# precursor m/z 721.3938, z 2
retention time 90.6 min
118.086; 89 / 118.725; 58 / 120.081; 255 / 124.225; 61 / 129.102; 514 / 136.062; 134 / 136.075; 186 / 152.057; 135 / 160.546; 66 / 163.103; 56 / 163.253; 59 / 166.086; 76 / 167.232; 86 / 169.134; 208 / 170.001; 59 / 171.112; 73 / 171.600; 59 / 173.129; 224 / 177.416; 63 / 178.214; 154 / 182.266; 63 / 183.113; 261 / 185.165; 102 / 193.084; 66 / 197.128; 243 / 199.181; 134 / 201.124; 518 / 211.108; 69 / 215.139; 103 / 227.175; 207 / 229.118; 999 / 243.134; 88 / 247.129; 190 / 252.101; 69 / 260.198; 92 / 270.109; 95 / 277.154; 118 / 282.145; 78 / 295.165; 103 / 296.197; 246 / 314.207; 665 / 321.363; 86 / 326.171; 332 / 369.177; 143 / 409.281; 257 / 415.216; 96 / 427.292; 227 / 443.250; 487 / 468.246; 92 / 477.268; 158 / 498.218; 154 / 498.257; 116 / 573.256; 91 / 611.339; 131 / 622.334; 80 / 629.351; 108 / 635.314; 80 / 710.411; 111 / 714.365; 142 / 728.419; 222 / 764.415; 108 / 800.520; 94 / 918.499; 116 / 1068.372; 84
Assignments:
| m/z | ion |
|---|---|
| 118.086 | y1+ |
| 169.134 | internal-PV-CO |
| 173.129 | a2+ |
| 183.113 | b2-H2O+ |
| 197.128 | internal-PV |
| 199.181 | internal-LI-CO |
| 201.124 | b2+ |
| 227.175 | internal-LI |
| 229.118 | y2-H2O+ |
| 247.129 | y2+ |
| 270.109 | internal-GDP |
| 296.197 | b3-H2O+ |
| 314.207 | b3+ |
| 326.171 | internal-PVE |
| 369.177 | internal-VGDP |
| 409.281 | b4-H2O+ |
| 415.216 | internal-LSDV |
| 427.292 | b4+ |
| 443.250 | y4+ |
| 611.339 | b6-H2O+ |
| 629.351 | b6+ |
| 710.411 | b7-H2O+ |
| 714.365 | y7+ |
| 728.419 | b7+ |
Peptide candidates:
1. SLILSDVVGDPVEV (0.99)
Chemical formula: C64H108N14O23
Monoisotopic mass: 1440.7712 Da
Precursor mass error: +1.3 ppm
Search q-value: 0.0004
Order taken from the database: S1-L2, S5-D6, V8-D10, P11-V12

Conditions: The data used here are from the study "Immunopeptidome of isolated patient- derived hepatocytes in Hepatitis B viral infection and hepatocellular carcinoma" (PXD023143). Origin (species): Homo sapiens. Recorded for this sample: extract: HLA-I bound peptides (immunoprecipitation). The experiment did not involve protease digestion of the sample. Tandem mass spectra were obtained on Orbitrap Fusion Lumos by means of HCD fragmentation.